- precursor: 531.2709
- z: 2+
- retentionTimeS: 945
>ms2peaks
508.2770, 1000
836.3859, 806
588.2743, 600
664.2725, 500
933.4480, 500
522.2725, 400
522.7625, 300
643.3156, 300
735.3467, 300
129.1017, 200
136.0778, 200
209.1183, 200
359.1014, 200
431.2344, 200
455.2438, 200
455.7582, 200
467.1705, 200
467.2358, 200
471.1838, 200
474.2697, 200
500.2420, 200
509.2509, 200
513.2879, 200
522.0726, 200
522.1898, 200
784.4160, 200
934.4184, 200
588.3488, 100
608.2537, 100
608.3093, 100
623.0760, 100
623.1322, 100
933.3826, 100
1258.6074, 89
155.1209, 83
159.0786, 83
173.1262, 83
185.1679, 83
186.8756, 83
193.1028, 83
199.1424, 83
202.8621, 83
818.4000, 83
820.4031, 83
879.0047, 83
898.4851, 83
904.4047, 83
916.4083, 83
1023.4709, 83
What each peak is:
y5: 588.2743
y6 +F: 735.3467
y7 +T: 836.3859
y8 +P: 933.4480
b4: 474.2697
y8-NH3: 916.4083
precursor-H2O 2+: 522.2725
precursor-NH3 2+: 522.7625
Top hit: KPTFPDNSR
P(correct): 0.99
PTMs: none
Precursor mass error: -2.7 ppm
Matched intensity: 31%
Backbone bonds with an ion: 4 of 8
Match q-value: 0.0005

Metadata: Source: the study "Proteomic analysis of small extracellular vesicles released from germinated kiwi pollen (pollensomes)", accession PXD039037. The material is from Actinidia chinensis. Sample details: material: extracellular vesicles from pollen; treatment: germinated pollen; medium: germination medium (10% sucrose, boric acid, calcium nitrate). The protein sample was treated with trypsin for digestion. Mass spectrometer used: TripleTOF 6600.